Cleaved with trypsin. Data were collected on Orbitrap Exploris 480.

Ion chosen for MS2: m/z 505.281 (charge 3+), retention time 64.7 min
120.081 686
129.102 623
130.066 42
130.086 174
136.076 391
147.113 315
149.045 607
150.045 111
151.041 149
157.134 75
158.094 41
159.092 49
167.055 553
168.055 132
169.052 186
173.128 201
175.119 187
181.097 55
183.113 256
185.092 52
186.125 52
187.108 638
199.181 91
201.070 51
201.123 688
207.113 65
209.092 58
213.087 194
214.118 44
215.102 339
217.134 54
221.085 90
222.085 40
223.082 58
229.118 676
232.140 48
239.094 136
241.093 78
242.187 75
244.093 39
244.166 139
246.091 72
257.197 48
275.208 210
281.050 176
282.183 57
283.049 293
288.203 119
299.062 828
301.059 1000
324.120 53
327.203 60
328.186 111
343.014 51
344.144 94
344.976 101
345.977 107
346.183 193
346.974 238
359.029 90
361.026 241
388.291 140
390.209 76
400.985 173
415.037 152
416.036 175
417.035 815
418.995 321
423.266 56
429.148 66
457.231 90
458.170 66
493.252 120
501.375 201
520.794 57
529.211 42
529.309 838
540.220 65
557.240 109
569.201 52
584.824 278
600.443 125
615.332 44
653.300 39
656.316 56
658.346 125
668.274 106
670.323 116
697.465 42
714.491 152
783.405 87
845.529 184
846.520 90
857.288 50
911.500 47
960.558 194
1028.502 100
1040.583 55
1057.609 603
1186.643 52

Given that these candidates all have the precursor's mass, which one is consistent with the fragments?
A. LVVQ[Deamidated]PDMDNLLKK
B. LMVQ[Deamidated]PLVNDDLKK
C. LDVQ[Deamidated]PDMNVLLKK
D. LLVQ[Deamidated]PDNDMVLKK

Answer: C

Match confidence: 99%
Assigned peaks: 529.31 [y9(2+)], 201.12 [a2], 229.12 [b2], 129.10 [y1-H2O], 1057.61 [y9], 147.11 [y1], 584.82 [y10-H2O(2+)], 275.21 [y2], 501.38 [y4], 960.56 [y8], 845.53 [y7], 130.09 [y1-NH3], 714.49 [y6], 388.29 [y3], 600.44 [y5], 670.32 [PDMNVL internal], 328.19 [b3], 557.24 [PDMNV internal], 344.14 [DVQ[Deamidated] internal], 457.23 [b4], 458.17 [PDMN internal], 327.20 [NVL internal], 520.79 [y9-NH3(2+)], 423.27 [y7(2+)], 1040.58 [y9-NH3], 1186.64 [y10], 257.20 [y2-H2O], 697.47 [y6-NH3]